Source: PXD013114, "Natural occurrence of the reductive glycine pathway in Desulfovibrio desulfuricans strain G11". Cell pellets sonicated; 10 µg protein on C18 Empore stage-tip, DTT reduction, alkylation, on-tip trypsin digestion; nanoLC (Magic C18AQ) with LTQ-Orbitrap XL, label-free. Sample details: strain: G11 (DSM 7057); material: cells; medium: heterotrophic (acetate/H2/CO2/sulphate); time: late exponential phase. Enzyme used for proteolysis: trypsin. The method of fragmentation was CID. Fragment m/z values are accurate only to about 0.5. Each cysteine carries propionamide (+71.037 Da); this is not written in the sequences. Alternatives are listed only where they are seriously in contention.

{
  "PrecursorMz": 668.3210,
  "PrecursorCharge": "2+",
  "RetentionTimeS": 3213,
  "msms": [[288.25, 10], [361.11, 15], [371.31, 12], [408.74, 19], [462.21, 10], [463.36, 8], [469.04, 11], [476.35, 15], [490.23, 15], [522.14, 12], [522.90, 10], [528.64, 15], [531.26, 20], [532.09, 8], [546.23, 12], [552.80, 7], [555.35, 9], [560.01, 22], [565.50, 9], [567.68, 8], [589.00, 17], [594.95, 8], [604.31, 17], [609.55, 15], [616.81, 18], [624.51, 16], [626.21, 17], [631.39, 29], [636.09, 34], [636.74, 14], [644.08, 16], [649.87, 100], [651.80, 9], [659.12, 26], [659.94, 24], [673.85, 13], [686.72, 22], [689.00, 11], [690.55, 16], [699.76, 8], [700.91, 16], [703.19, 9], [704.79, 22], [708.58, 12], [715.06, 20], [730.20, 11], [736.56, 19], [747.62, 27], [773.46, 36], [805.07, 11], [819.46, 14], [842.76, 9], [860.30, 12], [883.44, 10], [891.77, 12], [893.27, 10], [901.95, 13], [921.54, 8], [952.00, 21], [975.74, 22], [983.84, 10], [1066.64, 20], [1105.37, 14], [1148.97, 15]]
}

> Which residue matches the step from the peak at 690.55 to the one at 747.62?
Taking the difference yields 57.07, in agreement with glycine (G), residue mass 57.02.

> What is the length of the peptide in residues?
Number of residues: 13.

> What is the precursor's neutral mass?
M = (m/z − 1.00728) × 2 = 1334.627 Da.

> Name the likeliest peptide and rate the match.
M[Oxidation]NVDLGGSGSNLR (99%)

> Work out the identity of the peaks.
773.46 = b8-NH3, 747.62 = y8, 975.74 = y10, 690.55 = y7, 476.35 = b4, 288.25 = y2, 594.95 = y12(2+)

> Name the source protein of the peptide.
Dissimilatory-type sulfite reductase subunit alpha (dsrA_2, A0ABQ0ECI9), residues 160 to 172; number of other genes with the same peptide: 1.

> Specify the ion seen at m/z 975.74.
It is y10 at m/z 975.74: the last 10 residues (DLGGSGSNLR), charge 1+.